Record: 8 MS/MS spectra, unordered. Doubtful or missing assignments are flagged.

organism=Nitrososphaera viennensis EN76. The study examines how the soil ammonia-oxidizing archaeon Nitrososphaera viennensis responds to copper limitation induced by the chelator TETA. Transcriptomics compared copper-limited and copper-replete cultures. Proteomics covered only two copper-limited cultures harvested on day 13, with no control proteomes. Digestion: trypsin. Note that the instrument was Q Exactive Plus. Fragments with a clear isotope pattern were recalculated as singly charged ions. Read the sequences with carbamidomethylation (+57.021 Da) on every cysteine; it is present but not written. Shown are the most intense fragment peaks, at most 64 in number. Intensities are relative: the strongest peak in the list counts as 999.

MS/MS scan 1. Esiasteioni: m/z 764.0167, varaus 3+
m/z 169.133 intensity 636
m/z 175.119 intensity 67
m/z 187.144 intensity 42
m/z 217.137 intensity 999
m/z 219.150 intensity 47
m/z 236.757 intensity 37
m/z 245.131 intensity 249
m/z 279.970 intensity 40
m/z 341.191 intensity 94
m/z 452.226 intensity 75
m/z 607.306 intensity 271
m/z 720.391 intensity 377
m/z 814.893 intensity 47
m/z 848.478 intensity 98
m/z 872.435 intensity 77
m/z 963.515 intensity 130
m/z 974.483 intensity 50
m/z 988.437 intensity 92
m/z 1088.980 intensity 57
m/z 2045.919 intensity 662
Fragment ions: a(2) = 217.137, b(2) = 245.131, y(3) = 341.191, y(4)-NH3 = 452.226, y(10)-H2O(2+) = 607.306, y(13)(2+) = 814.893, y(19)(2+) = 1088.980, y(18) = 2045.919
What it could be:
1. IMAGSSDAYYDRWASFQHGK, probability 60%

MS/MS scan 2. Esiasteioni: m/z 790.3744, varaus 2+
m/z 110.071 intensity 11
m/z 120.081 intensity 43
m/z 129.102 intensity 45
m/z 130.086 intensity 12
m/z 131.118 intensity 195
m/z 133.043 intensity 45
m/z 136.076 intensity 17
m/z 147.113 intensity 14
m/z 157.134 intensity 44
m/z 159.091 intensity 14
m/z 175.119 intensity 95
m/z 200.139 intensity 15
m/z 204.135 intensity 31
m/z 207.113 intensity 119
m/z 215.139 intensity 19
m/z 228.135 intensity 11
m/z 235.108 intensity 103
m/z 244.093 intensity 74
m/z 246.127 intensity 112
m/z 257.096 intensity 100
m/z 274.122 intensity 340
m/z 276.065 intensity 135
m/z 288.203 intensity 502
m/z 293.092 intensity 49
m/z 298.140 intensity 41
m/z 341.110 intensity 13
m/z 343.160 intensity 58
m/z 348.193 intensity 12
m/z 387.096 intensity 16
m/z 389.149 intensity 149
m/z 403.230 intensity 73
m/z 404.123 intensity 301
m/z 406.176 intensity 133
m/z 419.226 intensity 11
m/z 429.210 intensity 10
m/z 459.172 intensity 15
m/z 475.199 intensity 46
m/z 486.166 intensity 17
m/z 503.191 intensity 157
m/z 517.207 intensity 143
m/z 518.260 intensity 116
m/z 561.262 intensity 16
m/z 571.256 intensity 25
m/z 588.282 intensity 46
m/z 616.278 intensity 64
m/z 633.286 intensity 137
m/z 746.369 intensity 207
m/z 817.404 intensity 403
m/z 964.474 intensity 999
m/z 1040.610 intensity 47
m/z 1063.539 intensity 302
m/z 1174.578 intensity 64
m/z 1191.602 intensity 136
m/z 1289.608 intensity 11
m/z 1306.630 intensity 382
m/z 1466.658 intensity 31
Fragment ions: immonium F = 120.081, immonium C(cam) = 133.043, y(1) = 175.119, int. QV-CO = 200.139, int. QV = 228.135, int. DQ = 244.093, a(2) = 246.127, b(2) = 274.122, int. CD = 276.065, y(2) = 288.203, int. DQV = 343.160, b(3) = 389.149, y(3) = 403.230, int. CDQ = 404.123, int. LDDD = 459.172, int. CDQV = 503.191, b(4) = 517.207, y(4) = 518.260, a(5) = 588.282, b(5) = 616.278, y(5) = 633.286, y(6) = 746.369, y(7) = 817.404, y(8) = 964.474, y(9) = 1063.539, y(10)-NH3 = 1174.578, y(10) = 1191.602, y(11)-NH3 = 1289.608, y(11) = 1306.630, y(12) = 1466.658
What it could be:
1. ICDQVFALDDDIR, probability 99%

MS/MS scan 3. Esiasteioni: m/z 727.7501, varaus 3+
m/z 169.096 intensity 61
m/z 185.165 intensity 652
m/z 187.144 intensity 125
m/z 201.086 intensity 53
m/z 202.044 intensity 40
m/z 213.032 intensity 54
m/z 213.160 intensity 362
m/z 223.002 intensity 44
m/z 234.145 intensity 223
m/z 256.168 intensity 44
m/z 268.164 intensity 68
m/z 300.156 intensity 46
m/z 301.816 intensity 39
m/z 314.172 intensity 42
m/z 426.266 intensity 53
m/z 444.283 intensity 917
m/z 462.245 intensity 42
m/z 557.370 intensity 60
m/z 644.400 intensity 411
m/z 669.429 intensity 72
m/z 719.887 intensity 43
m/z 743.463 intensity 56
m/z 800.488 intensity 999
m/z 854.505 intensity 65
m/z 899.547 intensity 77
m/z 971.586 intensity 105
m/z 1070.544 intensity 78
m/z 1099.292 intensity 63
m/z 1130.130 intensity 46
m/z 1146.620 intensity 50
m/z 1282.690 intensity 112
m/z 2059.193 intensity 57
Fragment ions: a(2) = 185.165, int. AE = 201.086, b(2) = 213.160, y(2) = 234.145, int. VGV = 256.168, int. VAE = 300.156, int. AEL = 314.172, y(4)-H2O = 426.266, y(4) = 444.283, y(5) = 557.370, y(6) = 644.400, b(14)(2+) = 719.887, y(7) = 743.463, y(8) = 800.488, b(8) = 854.505, y(9) = 899.547, b(12) = 1282.690
What it could be:
1. LVAELAKEIDAEVGVSLPISK, probability 90%

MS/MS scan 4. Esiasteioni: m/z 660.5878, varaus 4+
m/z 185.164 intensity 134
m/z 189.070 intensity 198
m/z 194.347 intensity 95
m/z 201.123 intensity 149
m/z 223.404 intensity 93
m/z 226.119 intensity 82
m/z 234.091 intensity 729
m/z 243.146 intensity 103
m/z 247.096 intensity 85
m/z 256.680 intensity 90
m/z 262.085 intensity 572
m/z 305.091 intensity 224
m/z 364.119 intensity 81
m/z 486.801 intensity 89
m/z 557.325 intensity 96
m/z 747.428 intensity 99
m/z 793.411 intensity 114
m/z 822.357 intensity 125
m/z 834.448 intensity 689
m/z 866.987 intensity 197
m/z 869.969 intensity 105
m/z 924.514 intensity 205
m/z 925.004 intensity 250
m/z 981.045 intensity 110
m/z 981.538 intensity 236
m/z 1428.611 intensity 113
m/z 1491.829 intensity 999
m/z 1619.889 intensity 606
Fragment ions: int. SL = 201.123, a(2) = 234.091, b(2) = 262.085, int. CGS = 305.091, y(9)(2+) = 557.325, y(20)(3+) = 793.411, y(14)(2+) = 866.987, y(15)(2+) = 924.514, y(16)(2+) = 981.045, y(12) = 1491.829, y(13) = 1619.889
What it could be:
1. CTCGSLLDIQYSKKPSRDLIER, probability 90%

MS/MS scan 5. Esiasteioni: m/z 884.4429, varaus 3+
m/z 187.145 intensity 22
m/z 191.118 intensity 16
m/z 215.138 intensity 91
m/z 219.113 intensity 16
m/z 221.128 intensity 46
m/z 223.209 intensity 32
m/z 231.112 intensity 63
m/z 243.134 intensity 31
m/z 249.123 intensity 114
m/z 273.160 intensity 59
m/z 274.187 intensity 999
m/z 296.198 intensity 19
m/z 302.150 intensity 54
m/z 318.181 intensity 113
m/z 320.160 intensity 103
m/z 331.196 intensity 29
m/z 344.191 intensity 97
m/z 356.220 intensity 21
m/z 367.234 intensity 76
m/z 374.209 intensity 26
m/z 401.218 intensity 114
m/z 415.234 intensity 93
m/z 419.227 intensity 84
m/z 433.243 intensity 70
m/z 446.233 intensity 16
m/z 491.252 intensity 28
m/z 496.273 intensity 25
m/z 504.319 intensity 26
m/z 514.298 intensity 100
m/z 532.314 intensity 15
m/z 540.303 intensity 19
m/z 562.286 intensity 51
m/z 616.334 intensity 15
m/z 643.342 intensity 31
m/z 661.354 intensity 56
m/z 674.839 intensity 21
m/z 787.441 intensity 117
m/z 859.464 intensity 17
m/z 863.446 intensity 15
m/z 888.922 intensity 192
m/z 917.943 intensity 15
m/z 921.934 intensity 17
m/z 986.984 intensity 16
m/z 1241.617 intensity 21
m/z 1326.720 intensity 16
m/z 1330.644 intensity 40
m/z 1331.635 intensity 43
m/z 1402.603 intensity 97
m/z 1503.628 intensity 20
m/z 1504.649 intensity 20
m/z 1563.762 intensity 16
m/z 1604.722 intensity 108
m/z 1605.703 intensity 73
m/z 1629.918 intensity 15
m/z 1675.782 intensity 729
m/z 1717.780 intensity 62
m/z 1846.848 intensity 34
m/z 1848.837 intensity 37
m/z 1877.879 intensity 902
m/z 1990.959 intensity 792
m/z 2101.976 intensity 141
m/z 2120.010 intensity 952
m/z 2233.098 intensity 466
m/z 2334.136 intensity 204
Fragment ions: int. TL-CO = 187.145, int. AF-CO = 191.118, int. TL = 215.138, int. AF = 219.113, int. FT-CO = 221.128, int. FT-H2O = 231.112, int. LE = 243.134, int. FT = 249.123, y(4)(2+) = 273.160, y(2) = 274.187, int. AFT-H2O = 302.150, b(3) = 318.181, int. AFT = 320.160, int. LEL = 356.220, b(4)-H2O = 401.218, b(4) = 419.227, int. AFTL = 433.243, int. FTLE = 491.252, a(5) = 504.319, b(5)-H2O = 514.298, b(5) = 532.314, b(6)-H2O = 643.342, b(6) = 661.354, y(6) = 787.441, y(15)(2+) = 888.922, y(17)-H2O(2+) = 986.984, y(11)-NH3 = 1330.644, y(14) = 1675.782, y(16) = 1877.879, y(17) = 1990.959, y(18)-H2O = 2101.976, y(18) = 2120.010, y(19) = 2233.098, y(20) = 2334.136
What it could be:
1. VAFTLELTTPACPFNSDIERDVR, probability 90%

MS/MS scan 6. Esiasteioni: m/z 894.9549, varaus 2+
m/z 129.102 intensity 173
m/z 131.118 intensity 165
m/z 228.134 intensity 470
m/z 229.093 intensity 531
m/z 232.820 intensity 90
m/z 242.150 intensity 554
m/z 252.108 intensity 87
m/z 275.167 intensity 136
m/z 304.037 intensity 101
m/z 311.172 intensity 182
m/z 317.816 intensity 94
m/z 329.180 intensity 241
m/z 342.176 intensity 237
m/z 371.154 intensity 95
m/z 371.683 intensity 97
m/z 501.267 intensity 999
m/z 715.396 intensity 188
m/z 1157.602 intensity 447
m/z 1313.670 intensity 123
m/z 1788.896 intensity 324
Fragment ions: y(1)-H2O = 129.102, b(2) = 242.150, y(2) = 275.167, b(3)-H2O = 311.172, b(3) = 329.180, y(4) = 501.267, y(6) = 715.396, y(10) = 1157.602, precursor = 1788.896
What it could be:
1. LQSM(+15.99)GVDIDVLTPEQK, probability 90%

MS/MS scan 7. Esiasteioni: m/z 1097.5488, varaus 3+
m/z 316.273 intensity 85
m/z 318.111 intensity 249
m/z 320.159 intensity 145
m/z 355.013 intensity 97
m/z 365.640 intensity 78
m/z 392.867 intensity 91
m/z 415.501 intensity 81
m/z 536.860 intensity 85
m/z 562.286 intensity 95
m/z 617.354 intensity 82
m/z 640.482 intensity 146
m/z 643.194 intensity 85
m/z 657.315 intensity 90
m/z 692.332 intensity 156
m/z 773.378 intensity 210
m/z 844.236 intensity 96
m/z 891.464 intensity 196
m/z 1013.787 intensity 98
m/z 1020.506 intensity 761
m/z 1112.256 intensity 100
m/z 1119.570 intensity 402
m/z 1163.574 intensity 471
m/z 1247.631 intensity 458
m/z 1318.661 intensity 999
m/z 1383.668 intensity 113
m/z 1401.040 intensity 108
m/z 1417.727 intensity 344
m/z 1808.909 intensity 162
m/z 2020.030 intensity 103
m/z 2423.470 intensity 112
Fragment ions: b(3) = 318.111, int. VYG = 320.159, b(12)(2+) = 692.332, b(7) = 773.378, y(8) = 891.464, y(9) = 1020.506, y(10) = 1119.570, b(10) = 1163.574, y(11) = 1247.631, y(12) = 1318.661, b(12) = 1383.668, y(13) = 1417.727, y(16) = 1808.909
What it could be:
1. MEGVKEVYQVYGVYDIVAQVEADAMEKVK, probability 90%

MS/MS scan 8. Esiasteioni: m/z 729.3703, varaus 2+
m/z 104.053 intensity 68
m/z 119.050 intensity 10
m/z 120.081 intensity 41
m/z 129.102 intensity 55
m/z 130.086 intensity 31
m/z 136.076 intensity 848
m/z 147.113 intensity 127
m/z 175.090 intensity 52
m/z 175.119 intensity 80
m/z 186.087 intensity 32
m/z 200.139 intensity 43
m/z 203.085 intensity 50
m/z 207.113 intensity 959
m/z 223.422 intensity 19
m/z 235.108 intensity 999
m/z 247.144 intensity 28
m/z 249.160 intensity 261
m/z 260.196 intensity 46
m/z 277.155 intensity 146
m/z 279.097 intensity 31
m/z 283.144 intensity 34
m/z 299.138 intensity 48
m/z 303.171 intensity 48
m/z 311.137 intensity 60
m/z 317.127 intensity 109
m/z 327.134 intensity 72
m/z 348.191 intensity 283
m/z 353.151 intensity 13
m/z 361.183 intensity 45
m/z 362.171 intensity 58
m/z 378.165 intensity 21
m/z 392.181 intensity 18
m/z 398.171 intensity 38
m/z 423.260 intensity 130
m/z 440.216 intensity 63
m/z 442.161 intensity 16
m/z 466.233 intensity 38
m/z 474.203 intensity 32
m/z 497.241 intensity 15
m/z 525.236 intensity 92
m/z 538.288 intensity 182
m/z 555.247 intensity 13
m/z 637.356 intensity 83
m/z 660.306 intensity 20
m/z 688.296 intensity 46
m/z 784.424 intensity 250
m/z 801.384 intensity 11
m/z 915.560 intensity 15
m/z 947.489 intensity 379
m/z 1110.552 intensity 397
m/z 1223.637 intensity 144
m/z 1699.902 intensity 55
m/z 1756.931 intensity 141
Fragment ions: immonium F = 120.081, y(1)-H2O = 129.102, y(1)-NH3 = 130.086, immonium Y = 136.076, y(1) = 147.113, a(2) = 207.113, b(2) = 235.108, int. FV = 247.144, int. YL-CO = 249.160, y(2) = 260.196, int. YL = 277.155, int. DY = 279.097, int. YF-CO = 283.144, int. YY-CO = 299.138, int. YF = 311.137, int. YY = 327.134, b(3) = 348.191, int. FVD = 362.171, int. VDY = 378.165, int. DYL = 392.181, y(3) = 423.260, int. YLY = 440.216, int. YYF = 474.203, int. YFVD = 525.236, y(4) = 538.288, y(5) = 637.356, y(6) = 784.424, y(7) = 947.489, y(8) = 1110.552, y(9) = 1223.637
What it could be:
1. AYLYYFVDYLK, probability 99%